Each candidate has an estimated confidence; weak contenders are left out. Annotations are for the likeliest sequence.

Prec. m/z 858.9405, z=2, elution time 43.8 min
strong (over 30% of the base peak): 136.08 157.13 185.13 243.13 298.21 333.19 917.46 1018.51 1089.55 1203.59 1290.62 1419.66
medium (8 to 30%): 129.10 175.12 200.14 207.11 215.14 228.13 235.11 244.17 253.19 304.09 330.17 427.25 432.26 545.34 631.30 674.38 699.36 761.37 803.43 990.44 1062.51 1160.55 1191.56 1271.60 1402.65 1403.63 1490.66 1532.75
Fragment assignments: a2 157.13, y1 175.12, b2 185.13, int LE-CO 215.14, int LE 243.13, b3 298.21, int LES 330.17, y3 333.19, b4 427.25, y4 432.26, y5 545.34, y6 674.38, b7 699.36, y7 803.43, y8 917.46, y9 1018.51, y10 1089.55, y11 1203.59, y12 1290.62, y13-NH3 1402.65, y13 1419.66, y14 1532.75
Peptide call: AILESNATNEELVSAR, probability 0.99
Modified residues: none
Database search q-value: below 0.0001

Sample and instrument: Sample: Maribacter sp. MAR_2009_72. Sample conditions: strain: MAR_2009_72 (DSM 29384); material: cells; medium: HaHa_100V with 0.3 g/L casamino acids; treatment: galactose; dose: 2 g/L; time: harvest at OD600 0.25. Proteins were cut into peptides with trypsin. Acquired on Q Exactive HF with HCD.